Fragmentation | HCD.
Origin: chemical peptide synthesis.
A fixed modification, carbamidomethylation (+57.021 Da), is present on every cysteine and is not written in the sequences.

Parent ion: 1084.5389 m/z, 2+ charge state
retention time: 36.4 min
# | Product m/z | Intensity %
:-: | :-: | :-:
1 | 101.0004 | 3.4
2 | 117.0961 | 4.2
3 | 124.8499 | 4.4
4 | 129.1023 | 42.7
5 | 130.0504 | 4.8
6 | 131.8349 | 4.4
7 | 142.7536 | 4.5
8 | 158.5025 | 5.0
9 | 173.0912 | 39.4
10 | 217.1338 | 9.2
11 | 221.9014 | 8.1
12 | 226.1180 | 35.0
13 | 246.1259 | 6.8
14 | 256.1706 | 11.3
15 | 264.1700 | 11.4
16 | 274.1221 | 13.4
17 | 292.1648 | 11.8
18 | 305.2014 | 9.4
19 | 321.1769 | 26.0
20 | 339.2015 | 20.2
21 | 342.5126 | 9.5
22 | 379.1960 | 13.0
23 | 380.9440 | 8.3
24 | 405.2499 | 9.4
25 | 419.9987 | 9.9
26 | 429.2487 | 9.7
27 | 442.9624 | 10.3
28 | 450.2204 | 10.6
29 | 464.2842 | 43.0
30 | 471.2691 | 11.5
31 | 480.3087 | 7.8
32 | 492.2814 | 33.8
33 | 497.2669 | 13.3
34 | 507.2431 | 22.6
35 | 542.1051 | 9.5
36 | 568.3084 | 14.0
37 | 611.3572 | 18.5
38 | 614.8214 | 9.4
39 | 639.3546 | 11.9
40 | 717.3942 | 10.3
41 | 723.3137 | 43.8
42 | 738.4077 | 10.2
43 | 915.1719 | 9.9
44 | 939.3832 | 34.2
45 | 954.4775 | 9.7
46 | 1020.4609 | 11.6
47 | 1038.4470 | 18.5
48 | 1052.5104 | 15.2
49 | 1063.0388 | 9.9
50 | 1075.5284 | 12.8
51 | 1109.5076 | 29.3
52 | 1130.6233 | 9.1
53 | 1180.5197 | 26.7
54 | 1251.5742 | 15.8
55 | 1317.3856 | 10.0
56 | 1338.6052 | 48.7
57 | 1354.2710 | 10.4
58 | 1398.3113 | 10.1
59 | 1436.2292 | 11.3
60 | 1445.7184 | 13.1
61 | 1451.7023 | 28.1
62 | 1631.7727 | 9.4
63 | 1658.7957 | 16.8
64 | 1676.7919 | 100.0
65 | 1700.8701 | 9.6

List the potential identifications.
KYSIPQLSAAAVTDSEGESSK
Certainty: 99%
Runners-up: n/a

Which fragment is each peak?
129.1023 -> y1-H2O | 226.1180 -> internal PQ | 264.1700 -> a2 | 292.1648 -> b2 | 321.1769 -> y3 | 339.2015 -> internal IPQ | 379.1960 -> b3 | 450.2204 -> y4 | 464.2842 -> a4 | 492.2814 -> b4 | 507.2431 -> y5 | 568.3084 -> internal PQLSAA | 717.3942 -> b6 | 723.3137 -> y7 | 939.3832 -> y9 | 1020.4609 -> y10-H2O | 1038.4470 -> y10 | 1075.5284 -> precursor-H2O 2+ | 1109.5076 -> y11 | 1130.6233 -> b11 | 1180.5197 -> y12 | 1251.5742 -> y13 | 1338.6052 -> y14 | 1451.7023 -> y15 | 1658.7957 -> y17-H2O | 1676.7919 -> y17 | 1700.8701 -> b17-H2O